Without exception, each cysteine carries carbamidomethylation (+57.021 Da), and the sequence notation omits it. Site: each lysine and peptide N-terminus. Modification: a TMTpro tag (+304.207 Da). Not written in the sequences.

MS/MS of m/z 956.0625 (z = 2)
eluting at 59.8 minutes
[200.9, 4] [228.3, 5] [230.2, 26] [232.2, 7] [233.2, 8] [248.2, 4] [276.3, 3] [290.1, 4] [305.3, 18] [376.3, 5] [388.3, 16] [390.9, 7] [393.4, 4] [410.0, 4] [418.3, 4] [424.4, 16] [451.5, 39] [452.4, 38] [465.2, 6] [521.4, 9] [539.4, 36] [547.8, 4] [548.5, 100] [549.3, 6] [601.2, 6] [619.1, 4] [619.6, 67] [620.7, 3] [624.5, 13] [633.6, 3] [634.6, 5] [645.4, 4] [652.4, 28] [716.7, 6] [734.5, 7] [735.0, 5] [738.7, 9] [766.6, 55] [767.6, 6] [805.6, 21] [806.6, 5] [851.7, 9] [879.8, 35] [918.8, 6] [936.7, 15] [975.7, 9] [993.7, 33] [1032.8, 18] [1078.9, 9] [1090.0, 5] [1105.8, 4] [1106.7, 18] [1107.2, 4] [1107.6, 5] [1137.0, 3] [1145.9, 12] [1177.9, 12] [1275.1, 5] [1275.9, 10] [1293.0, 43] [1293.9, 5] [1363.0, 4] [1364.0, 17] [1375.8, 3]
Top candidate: FSLNLGGIADAPK
Probability: 99%
Modified residues: only the fixed ones
Calculated mass: 1910.1122 Da
Error: -0.9 ppm
Bond coverage: 11 of 12
Protein match: Protein piccolo (Pclo, Q9QYX7)
Position in protein: 843-855
Precursor neutral mass: 1910.110 Da
Order taken from the database: F1-S2
Annotation:
  424.4 a1
  451.5 y1
  521.4 b2-H2O
  539.4 b2
  548.5 y2
  549.3 y2 M+1
  619.6 y3
  620.7 y3 M+1
  624.5 a3
  634.6 b3-H2O
  652.4 b3
  716.7 y4-H2O
  734.5 y4
  738.7 a4
  766.6 b4
  767.6 b4 M+1
  805.6 y5
  806.6 y5 M+1
  851.7 a5
  879.8 b5
  936.7 b6
  975.7 y7
  993.7 b7
  1032.8 y8
  1106.7 b8
  1145.9 y9
  1177.9 b9
  1275.1 b10-H2O
  1275.9 b10-NH3
  1293.0 b10
  1293.9 b10 M+1
  1364.0 b11

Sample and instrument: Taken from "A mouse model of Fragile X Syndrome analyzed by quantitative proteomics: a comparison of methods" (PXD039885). Sampled organism(s): Mus musculus. Sample details: material: cerebellum; tmt mix: wild type and Fmr1 knockout. Proteins were cut into peptides with trypsin. How were the spectra acquired? On Orbitrap Eclipse, using HCD. Fragment m/z values are accurate only to about 0.5.